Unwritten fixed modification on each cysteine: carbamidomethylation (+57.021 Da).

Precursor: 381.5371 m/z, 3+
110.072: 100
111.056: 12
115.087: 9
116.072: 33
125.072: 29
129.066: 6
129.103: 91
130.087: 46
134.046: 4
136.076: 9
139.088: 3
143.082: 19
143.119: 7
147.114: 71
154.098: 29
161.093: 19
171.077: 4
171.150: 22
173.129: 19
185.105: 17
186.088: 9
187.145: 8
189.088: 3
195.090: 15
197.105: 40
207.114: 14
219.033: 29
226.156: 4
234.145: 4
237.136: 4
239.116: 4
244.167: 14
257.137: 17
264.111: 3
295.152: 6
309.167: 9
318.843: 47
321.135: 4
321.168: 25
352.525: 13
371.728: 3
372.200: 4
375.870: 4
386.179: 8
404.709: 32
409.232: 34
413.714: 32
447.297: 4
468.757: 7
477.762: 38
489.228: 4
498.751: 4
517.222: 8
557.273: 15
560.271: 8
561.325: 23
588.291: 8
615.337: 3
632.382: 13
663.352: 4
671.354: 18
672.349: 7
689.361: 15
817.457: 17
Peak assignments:
m/z 147.114: y1 +K
m/z 632.382: y5
m/z 817.457: y7 +GQ
m/z 409.232: y7 2+
m/z 477.762: y8 2+ +H
m/z 318.843: y8 3+
m/z 352.525: y9 3+ +T
m/z 189.088: b2 +ST
m/z 498.751: b9 2+
m/z 129.103: y1-H2O
m/z 130.087: y1-NH3
m/z 468.757: y8-H2O 2+
m/z 171.077: b2-H2O
m/z 161.093: a2
m/z 110.072: Imm-H
Candidate peptides:
1. STHGQLRTDK: 90%
Mods: none
Formula: C46H79N17O17
Calculated mass: 1141.5840 Da
Precursor mass error: +4.8 ppm
From protein: Deubiquitinating protein VCPIP1 (VCPIP1, Q96JH7)
Location: 497-506
Protein's organism: Homo sapiens
Observed mass: 1141.589 Da

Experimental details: Sampled organism(s): Homo sapiens. Sample conditions: method: Q Exactive, LC-MS/MS. Proteolysis: trypsin. Fragmentation used: HCD.